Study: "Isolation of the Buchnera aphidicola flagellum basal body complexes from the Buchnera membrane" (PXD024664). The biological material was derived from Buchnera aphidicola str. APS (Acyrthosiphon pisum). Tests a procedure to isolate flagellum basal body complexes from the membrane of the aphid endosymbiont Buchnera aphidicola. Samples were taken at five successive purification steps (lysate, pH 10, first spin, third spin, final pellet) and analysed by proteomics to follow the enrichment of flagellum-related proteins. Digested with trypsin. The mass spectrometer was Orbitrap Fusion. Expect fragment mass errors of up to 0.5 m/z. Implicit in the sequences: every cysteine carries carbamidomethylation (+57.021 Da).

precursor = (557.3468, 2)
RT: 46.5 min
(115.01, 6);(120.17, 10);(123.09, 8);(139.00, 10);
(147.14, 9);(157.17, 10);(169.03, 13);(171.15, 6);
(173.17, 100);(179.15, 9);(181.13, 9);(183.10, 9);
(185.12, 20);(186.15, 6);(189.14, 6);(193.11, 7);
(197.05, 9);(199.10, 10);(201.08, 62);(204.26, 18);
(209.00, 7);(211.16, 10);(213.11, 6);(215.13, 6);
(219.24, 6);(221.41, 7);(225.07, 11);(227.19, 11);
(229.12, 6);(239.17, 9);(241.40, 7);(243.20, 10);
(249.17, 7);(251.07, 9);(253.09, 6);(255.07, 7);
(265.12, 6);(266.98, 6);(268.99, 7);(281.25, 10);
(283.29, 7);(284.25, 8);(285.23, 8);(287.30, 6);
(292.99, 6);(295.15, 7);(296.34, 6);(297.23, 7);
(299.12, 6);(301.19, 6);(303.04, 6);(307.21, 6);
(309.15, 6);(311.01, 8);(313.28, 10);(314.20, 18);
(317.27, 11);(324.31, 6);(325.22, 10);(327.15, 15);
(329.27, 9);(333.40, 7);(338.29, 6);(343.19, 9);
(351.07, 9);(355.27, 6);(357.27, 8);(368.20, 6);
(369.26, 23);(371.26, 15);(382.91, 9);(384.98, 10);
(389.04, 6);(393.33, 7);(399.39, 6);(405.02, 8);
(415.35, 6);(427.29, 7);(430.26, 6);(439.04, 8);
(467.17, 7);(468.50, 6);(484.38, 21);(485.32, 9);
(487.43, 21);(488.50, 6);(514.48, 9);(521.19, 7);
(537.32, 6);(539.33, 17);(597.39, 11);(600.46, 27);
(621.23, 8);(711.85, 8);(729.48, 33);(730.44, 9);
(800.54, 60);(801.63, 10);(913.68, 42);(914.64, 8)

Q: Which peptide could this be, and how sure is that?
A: SLLAEIGLIGK
Confidence: high, 99%
Close rivals: none in contention

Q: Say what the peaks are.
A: 147.14: y_1, 173.17: a_2, 183.10: b_2-H2O, 201.08: b_2, 204.26: y_2, 314.20: b_3, 317.27: y_3, 357.27: a_4, 430.26: y_4, 487.43: y_5, 488.50: y_5 M+1, 514.48: b_5, 600.46: y_6, 729.48: y_7, 730.44: y_7 M+1, 800.54: y_8, 801.63: y_8 M+1, 913.68: y_9, 914.64: y_9 M+1